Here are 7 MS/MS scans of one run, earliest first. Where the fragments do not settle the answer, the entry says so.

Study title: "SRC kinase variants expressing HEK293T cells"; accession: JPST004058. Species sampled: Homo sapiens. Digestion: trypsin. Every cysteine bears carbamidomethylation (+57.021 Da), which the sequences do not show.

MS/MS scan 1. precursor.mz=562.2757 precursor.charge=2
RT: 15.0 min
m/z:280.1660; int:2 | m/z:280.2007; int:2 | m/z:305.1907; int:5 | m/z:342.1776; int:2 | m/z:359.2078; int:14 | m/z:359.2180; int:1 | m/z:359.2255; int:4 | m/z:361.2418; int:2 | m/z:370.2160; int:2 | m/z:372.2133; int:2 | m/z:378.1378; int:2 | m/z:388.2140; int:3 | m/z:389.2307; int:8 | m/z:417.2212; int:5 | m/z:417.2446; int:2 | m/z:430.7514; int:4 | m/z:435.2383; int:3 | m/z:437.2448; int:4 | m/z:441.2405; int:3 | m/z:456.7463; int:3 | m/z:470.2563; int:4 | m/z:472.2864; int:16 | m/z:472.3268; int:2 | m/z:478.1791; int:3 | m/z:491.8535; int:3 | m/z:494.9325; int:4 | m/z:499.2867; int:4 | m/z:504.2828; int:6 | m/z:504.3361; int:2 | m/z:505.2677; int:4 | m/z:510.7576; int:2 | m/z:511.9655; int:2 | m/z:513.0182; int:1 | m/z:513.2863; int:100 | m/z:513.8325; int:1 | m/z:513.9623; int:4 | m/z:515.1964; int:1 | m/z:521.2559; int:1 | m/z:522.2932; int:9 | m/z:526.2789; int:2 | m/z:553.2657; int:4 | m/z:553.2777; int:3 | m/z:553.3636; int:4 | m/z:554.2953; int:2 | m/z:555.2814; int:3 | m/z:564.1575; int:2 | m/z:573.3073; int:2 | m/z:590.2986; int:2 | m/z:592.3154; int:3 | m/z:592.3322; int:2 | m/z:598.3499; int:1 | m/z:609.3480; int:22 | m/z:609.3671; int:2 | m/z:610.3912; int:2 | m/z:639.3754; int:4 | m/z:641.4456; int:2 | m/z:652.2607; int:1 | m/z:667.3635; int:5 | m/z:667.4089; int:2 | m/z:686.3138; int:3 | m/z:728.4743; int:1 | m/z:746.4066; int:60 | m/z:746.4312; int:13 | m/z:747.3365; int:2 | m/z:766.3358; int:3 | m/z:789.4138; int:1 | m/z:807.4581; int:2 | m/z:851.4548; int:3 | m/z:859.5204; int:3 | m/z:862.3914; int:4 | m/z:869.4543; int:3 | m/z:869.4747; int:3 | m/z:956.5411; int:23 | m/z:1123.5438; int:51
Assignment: none found

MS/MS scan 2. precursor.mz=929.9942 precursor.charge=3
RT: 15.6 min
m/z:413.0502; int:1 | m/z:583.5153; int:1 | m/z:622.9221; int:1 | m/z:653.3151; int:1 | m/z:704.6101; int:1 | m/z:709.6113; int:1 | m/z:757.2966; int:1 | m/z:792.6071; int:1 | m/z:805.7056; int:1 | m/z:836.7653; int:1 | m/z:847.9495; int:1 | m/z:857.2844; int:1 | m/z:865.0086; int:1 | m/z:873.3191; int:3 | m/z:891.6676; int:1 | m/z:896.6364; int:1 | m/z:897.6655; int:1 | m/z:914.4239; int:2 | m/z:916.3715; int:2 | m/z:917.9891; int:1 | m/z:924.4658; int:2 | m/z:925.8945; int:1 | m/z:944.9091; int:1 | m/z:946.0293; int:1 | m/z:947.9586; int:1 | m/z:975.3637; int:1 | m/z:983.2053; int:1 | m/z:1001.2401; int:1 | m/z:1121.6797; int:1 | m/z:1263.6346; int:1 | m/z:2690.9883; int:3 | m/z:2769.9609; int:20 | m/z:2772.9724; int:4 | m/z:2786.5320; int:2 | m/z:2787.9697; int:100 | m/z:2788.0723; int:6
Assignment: no confident match

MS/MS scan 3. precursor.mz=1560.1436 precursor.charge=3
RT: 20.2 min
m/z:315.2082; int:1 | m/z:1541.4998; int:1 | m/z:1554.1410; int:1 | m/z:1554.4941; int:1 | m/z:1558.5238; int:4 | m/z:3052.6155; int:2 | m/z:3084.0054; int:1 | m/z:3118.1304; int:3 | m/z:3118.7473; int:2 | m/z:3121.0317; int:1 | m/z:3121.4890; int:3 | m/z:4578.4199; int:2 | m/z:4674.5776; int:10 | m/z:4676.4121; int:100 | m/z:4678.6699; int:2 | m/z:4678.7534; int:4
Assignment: unidentified

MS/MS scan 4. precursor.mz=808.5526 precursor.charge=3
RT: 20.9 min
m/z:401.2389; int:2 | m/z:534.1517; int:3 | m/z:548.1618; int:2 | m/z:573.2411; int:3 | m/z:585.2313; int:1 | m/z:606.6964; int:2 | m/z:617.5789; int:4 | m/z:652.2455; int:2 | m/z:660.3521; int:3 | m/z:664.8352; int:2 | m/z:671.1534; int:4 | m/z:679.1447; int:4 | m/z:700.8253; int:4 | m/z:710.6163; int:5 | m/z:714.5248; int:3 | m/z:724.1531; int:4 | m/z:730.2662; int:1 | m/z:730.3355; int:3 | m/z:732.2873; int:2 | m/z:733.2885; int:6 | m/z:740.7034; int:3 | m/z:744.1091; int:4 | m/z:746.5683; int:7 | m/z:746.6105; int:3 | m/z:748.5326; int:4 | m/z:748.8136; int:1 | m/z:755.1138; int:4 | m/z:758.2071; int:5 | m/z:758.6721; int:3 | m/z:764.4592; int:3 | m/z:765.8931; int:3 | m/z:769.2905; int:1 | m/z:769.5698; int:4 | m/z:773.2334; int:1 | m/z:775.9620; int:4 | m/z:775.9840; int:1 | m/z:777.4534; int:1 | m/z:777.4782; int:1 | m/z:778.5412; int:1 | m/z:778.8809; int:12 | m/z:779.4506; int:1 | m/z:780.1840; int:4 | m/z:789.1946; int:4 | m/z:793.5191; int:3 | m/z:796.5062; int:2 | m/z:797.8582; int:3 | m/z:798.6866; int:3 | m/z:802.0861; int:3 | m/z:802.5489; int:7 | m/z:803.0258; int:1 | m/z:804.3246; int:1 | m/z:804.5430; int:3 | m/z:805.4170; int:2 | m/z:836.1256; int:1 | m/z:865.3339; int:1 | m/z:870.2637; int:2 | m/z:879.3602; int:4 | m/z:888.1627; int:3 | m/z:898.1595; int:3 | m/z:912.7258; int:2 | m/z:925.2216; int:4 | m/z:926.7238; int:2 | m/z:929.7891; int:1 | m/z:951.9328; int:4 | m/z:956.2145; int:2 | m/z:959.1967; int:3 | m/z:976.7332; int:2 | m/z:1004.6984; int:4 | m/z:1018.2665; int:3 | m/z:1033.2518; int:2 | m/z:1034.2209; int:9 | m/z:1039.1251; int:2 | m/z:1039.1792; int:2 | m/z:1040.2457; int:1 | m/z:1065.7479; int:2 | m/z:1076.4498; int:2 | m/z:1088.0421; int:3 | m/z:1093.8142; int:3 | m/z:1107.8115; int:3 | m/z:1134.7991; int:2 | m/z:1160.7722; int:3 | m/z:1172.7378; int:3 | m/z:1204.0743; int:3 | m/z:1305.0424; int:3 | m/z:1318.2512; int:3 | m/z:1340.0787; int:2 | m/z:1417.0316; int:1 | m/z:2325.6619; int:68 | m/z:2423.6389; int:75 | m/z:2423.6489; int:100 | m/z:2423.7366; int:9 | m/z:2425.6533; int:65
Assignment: unknown

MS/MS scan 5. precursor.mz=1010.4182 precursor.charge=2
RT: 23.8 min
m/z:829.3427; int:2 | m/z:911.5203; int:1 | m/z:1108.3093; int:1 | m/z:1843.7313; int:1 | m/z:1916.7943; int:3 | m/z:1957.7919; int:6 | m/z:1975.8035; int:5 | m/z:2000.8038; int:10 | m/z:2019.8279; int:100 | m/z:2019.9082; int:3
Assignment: not identified

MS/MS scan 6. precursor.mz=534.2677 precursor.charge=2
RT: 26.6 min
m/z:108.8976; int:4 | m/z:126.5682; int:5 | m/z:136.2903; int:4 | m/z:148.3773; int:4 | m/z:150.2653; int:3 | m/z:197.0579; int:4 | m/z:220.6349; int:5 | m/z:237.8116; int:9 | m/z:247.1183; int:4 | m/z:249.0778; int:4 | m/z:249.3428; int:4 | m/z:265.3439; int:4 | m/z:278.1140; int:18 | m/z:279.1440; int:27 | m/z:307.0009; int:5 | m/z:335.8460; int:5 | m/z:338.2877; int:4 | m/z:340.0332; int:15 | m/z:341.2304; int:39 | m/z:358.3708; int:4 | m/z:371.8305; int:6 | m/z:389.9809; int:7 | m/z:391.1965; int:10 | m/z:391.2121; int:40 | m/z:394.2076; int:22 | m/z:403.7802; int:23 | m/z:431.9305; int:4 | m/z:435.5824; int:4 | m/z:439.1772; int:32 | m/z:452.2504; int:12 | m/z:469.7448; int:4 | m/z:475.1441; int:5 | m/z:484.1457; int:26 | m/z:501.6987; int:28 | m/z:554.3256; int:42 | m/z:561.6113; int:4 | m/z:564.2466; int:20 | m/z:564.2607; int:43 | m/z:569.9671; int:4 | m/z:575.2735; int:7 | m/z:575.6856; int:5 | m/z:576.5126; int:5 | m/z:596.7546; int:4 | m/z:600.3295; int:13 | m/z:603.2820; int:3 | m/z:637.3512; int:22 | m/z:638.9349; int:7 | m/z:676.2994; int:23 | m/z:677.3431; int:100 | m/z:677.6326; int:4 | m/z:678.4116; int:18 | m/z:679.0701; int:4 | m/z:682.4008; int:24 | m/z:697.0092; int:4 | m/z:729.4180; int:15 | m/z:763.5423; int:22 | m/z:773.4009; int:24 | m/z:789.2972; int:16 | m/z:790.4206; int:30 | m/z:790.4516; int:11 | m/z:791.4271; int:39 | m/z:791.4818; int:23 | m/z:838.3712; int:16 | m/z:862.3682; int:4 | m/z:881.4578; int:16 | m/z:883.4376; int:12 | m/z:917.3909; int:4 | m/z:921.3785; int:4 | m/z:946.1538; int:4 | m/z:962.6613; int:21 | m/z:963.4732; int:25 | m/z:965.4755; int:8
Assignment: unknown

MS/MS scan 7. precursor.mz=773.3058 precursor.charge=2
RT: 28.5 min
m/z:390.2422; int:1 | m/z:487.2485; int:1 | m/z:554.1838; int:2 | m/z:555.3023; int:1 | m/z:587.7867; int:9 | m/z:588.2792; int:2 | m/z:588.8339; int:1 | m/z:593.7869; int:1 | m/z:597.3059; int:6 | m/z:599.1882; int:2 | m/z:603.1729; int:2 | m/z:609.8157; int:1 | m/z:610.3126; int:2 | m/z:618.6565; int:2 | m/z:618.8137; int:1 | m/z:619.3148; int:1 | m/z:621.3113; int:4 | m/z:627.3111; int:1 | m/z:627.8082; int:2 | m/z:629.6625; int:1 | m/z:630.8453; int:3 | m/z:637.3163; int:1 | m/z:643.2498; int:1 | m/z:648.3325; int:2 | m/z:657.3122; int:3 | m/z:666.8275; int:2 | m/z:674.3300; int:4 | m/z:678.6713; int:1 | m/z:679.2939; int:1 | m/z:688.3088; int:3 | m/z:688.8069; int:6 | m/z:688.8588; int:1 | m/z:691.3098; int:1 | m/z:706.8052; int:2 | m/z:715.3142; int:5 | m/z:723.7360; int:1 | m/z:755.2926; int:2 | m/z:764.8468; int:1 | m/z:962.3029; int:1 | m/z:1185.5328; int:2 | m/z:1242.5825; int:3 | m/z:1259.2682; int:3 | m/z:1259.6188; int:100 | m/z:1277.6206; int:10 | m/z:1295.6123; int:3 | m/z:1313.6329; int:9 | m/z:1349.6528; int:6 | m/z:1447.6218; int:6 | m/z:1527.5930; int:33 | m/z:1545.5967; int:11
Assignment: no reliable match